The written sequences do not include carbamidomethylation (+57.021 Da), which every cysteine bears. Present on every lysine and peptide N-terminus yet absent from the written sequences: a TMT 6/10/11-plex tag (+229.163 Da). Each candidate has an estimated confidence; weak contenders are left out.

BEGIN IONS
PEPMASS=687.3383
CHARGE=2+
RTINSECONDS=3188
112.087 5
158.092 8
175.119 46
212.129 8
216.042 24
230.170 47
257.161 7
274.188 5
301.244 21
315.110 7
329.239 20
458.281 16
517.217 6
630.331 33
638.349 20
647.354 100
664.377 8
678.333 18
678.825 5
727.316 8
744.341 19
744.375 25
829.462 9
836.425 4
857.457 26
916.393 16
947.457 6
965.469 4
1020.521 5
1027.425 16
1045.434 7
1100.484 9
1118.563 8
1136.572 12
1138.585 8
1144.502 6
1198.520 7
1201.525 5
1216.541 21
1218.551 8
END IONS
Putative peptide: VEGDNIY(ph)VR
Confidence in the match: very strong, 99%
Explained intensity: 66%; Backbone bonds with an ion: 7 of 8; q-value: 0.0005; Source protein: Band 4.1-like protein 2 (EPB41L2, O43491); Residues: 617-625; Taxon: Homo sapiens
What each peak is: 175.119 (y1) | 274.188 (y2) | 517.217 (y3) | 744.341 (y5) | 916.393 (y7) | 1045.434 (y8) | 329.239 (b1) | 458.281 (b2) | 630.331 (b4) | 744.375 (b5) | 857.457 (b6) | 1100.484 (b7) | 158.092 (y1-NH3) | 257.161 (y2-NH3) | 727.316 (y5-NH3) | 1027.425 (y8-H2O) | 301.244 (a1) | 829.462 (a6) | 638.349 (p-H3PO4++) | 678.333 (p-H2O++) | 678.825 (p-NH3++) | 112.087 (immonium R-NH3) | 216.042 (immonium Y(ph)) | 230.170 (intact tag)

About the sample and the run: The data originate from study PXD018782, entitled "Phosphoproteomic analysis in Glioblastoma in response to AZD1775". The sample under study is from Homo sapiens. Experimental condition: strain: patient-derived xenograft line GBM22; material: glioblastoma xenograft tumour tissue; health: glioblastoma; method: TMT6plex labelling. Digested with trypsin. MS2 fragmentation method: HCD.